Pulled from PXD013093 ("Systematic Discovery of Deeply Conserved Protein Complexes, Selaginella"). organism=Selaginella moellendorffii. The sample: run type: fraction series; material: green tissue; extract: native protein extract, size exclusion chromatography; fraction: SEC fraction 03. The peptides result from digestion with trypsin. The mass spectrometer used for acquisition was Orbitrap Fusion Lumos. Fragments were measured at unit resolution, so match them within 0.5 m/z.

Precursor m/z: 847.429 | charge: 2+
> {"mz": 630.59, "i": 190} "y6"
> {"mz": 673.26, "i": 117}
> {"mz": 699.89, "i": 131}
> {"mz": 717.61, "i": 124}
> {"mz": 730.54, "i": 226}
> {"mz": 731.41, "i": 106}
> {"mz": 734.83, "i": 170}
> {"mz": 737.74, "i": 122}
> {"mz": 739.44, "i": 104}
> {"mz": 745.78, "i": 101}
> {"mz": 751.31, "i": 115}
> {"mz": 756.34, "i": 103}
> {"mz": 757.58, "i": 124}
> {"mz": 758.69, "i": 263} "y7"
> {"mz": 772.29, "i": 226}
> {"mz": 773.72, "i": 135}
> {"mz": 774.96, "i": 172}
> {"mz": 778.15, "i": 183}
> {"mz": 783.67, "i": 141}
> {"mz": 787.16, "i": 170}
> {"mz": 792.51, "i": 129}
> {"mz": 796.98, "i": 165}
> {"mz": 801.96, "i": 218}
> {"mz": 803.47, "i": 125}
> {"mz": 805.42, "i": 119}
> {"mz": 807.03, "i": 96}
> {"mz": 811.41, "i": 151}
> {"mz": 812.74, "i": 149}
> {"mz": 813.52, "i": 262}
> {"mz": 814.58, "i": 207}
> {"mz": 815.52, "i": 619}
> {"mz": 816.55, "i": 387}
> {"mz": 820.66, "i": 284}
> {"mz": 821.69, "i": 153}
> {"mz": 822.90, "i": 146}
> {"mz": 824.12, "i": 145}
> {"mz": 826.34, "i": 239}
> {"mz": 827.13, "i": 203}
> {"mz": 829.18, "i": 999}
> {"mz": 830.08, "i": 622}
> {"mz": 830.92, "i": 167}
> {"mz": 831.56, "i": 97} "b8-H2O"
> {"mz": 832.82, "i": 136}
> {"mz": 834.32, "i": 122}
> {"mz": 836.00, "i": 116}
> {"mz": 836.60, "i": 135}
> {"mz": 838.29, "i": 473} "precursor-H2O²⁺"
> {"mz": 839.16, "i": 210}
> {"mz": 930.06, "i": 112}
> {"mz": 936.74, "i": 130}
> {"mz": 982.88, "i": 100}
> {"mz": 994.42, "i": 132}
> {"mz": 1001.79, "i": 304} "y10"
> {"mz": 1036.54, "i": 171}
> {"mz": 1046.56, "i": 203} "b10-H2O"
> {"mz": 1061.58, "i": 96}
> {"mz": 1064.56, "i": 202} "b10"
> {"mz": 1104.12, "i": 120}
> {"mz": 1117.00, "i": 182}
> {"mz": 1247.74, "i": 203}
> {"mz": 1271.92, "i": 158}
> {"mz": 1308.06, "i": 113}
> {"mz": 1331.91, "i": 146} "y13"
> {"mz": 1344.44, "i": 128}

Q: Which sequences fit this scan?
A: SFQSQDGVSQGSVVLR [0.99]

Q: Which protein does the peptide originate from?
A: Red chlorophyll catabolite reductase (SELMODRAFT_186296, D8T821), residues 49 to 64; the same sequence is also encoded elsewhere (other genes: 1).

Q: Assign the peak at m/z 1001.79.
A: The ion observed at m/z 1001.79 is y10. It represents the last 10 residues (GVSQGSVVLR), charge 1+.

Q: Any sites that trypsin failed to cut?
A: There are none.

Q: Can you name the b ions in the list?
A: b10.